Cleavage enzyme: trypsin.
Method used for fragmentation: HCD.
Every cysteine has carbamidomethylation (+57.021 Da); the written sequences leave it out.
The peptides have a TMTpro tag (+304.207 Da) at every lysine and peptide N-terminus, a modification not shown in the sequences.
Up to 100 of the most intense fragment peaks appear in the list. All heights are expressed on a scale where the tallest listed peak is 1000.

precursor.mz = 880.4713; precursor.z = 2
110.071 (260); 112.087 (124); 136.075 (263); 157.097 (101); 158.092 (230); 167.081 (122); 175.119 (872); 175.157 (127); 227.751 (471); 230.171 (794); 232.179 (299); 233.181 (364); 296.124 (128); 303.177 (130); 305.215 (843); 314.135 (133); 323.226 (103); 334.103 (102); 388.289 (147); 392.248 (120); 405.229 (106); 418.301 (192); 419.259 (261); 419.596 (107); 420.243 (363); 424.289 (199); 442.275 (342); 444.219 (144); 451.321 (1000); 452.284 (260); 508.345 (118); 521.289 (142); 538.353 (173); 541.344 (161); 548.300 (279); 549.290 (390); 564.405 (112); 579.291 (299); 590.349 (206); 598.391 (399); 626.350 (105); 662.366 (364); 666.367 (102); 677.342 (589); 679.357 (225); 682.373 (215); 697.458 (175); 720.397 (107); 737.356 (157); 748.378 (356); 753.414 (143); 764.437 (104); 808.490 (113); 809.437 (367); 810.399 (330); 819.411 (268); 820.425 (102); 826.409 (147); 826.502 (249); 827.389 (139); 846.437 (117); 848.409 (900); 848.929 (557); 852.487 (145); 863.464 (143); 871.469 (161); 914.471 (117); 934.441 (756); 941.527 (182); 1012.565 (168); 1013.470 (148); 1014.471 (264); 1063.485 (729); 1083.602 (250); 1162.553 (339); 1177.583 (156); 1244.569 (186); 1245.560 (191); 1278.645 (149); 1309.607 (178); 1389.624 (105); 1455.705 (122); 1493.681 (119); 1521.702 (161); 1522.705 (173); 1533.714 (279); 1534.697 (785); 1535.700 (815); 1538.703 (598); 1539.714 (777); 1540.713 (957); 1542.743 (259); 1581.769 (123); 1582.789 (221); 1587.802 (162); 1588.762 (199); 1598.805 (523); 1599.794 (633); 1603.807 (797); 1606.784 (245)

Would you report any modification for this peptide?
No, none.

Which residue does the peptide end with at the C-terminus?
Lysine [K].

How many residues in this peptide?
It contains 10 residues.

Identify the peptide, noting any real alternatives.
1. NEEAADEVFK: 99%

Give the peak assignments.
* 305.215 = cleaved tag
* 419.259 = b1
* 451.321 = y1
* 548.300 = b2
* 598.391 = y2
* 677.342 = b3
* 697.458 = y3
* 748.378 = b4
* 808.490 = y4-H2O
* 819.411 = b5
* 826.502 = y4
* 871.469 = p-H2O++
* 934.441 = b6
* 941.527 = y5
* 1012.565 = y6
* 1063.485 = b7
* 1083.602 = y7
* 1162.553 = b8